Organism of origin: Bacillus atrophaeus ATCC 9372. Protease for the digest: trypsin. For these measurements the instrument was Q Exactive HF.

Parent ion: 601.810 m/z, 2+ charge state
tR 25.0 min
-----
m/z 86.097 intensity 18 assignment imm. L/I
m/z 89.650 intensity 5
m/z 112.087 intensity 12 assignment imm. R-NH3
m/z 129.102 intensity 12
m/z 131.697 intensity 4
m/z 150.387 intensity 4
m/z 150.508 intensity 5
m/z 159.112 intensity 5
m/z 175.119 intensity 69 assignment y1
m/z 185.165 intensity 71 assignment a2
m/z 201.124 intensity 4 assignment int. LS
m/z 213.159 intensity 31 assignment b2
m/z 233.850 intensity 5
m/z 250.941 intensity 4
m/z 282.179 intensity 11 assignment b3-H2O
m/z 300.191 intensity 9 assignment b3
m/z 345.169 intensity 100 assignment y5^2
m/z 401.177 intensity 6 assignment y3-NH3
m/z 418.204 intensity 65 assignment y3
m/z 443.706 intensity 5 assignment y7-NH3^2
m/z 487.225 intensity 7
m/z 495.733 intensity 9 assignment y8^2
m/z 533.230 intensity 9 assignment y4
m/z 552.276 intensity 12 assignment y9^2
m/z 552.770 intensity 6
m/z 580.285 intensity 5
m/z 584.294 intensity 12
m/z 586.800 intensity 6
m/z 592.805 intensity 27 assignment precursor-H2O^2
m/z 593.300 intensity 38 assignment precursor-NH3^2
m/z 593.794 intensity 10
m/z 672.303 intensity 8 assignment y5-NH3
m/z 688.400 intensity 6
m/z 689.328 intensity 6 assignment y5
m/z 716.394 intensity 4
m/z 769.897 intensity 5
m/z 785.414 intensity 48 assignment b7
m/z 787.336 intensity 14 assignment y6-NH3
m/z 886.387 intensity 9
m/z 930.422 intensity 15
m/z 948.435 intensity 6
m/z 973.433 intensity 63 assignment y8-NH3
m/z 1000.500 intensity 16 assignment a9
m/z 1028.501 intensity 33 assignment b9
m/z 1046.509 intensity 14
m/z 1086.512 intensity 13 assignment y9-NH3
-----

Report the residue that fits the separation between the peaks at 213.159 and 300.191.
A gap of 87.032 fits serine (S), residue mass 87.032.

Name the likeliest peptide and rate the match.
VLSVDRDNER, 99%

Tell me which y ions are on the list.
y1, y3, y4, y5, y8 and y9.

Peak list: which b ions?
b2, b3, b7 and b9.

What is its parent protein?
30S ribosomal protein S1 (rpsA, A0ABN3ZBF6), residues 241 to 250.